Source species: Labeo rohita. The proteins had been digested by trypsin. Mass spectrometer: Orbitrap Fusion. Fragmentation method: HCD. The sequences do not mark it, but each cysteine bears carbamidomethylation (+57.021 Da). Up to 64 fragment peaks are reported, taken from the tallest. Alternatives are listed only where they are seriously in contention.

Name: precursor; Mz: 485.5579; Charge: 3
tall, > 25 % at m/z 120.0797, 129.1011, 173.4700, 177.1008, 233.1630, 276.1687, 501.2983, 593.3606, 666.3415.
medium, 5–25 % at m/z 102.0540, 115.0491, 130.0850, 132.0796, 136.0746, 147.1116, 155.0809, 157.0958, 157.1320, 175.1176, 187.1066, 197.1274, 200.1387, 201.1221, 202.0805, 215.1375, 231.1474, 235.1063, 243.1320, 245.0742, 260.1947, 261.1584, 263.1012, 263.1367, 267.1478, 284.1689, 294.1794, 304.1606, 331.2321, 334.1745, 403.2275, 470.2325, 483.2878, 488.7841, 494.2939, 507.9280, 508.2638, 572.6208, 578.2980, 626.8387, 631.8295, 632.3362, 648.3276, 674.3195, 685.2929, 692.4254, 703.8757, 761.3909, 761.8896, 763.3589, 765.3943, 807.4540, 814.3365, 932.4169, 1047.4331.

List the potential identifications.
LFFDEEGFADHK
Conf.: secure, 99%

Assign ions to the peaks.
ion	m/z
imm E	102.0540
imm F	120.0797
y1-H2O	129.1011
y1-NH3	130.0850
y1	147.1116
a2	233.1630
b2	261.1584
y2-NH3	267.1478
y2	284.1689
y4	470.2325
y6	674.3195
y8	932.4169
y9	1047.4331
Probable second peptide in the scan: KTVTAM[Oxidation]DVVYALK [z=3] - y2 260.1947, y3 331.2321, y4 494.2939, b5 501.2983, y5 593.3606, y6 692.4254, b7 763.3589, y7 807.4540